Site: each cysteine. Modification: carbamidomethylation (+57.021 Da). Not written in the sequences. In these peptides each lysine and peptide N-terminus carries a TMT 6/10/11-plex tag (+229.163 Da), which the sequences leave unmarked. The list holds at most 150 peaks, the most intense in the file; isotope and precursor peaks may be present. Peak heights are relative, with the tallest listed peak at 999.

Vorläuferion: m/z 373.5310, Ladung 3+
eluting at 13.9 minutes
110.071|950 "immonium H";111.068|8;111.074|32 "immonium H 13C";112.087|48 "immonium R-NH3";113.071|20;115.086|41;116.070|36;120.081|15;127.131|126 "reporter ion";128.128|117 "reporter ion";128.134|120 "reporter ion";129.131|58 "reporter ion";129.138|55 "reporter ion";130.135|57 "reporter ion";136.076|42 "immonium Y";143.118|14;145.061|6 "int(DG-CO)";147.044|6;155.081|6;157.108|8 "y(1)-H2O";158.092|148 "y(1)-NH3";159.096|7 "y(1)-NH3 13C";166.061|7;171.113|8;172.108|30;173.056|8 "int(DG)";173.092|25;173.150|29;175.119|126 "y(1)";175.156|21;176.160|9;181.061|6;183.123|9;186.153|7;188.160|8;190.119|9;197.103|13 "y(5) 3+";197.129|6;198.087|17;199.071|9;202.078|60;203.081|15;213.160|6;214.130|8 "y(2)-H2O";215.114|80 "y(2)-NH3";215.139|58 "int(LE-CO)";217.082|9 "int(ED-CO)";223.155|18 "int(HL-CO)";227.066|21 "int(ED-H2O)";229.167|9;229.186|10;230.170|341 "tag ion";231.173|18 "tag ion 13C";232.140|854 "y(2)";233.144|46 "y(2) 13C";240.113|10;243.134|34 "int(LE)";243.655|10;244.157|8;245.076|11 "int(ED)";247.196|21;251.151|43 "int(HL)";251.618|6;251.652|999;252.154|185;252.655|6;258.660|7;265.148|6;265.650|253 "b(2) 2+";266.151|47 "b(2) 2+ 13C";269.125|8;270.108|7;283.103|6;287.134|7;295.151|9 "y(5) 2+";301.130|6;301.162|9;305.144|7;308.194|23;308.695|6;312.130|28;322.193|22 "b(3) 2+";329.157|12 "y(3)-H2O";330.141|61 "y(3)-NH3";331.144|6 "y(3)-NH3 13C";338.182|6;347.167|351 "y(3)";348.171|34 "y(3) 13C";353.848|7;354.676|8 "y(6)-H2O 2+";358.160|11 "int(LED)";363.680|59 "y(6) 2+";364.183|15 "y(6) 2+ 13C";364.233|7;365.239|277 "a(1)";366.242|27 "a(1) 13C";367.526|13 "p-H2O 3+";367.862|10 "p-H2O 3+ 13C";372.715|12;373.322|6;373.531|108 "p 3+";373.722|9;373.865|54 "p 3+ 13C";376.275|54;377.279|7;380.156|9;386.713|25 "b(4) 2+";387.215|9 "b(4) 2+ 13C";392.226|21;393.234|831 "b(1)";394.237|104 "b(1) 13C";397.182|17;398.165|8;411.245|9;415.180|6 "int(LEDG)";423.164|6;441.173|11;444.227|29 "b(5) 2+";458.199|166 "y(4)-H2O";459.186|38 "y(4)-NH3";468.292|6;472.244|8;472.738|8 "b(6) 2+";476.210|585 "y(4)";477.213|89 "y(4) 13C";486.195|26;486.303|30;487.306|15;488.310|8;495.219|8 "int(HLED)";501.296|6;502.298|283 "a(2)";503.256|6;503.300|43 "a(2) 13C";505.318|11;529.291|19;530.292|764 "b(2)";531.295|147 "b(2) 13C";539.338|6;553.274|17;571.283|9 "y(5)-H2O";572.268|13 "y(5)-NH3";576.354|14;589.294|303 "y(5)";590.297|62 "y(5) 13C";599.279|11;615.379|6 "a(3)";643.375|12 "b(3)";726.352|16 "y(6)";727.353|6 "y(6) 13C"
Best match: YHLEDGR
Posterior probability: 0.99
Other possibilities: none found
Elemental formula: C46[13C]4H76N13[15N]O15
Precursor mass error: -0.7 ppm
Matched intensity: 79%
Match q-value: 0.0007
Source protein: Activator of HSP90 ATPase (EU348_09775, A0A411DM70)
Neutral mass: 1117.571 Da

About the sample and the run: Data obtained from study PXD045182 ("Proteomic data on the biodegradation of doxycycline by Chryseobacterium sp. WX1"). Organism of origin: Chryseobacterium sp. P567. Recorded for this sample: strain: WX1; material: cells; time: 24 h; medium: doxycycline degradation medium. The enzyme used for digestion was trypsin. Instrument and fragmentation method: Orbitrap Exploris 480, HCD.